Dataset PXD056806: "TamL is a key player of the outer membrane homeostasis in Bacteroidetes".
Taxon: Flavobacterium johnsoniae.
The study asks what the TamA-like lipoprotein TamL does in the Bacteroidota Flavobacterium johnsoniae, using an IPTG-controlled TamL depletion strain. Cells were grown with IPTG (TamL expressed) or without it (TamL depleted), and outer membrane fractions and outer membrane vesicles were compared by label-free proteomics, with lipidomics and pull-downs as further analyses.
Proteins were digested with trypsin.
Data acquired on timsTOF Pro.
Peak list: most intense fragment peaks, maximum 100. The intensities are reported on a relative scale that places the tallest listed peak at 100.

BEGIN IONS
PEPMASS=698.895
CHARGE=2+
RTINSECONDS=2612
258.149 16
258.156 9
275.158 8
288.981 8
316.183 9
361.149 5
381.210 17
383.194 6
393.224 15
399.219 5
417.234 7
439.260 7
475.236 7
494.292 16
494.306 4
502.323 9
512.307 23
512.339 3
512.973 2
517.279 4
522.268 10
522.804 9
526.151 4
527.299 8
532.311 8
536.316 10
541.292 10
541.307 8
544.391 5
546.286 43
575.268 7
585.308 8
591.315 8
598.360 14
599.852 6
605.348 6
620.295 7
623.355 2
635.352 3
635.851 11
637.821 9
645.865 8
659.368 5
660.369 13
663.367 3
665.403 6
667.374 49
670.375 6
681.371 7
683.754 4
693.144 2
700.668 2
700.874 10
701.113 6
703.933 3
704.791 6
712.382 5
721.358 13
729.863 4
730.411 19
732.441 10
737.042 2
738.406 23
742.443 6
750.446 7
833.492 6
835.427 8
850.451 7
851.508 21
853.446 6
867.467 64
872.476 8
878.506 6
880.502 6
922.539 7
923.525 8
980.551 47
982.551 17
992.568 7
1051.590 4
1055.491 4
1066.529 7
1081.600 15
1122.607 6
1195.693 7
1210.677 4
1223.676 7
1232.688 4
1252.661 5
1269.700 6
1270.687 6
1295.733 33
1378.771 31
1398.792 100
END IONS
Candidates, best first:
1. TTLTLHAIAEAQK, very high, 99%
Elemental formula: C61H105N17O20 | Calculated mass: 1395.7722 Da | Bonds covered: 10 of 12 | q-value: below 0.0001
Peaks accounted for:
867.47 → y8
667.37 → b6
980.55 → y9
546.29 → y5
1295.73 → y12
512.31 → b5-H2O
738.41 → b7
851.51 → b8
730.41 → y7
258.15 → y2-NH3
393.22 → internal-HAIA
1081.60 → y10
316.18 → b3
541.31 → y10²⁺
417.23 → b4
922.54 → b9
850.45 → y8-NH3
833.49 → b8-H2O
1122.61 → b11
659.37 → y6
399.22 → b4-H2O
517.28 → b10-H2O²⁺
1232.69 → b12-H2O
1051.59 → b10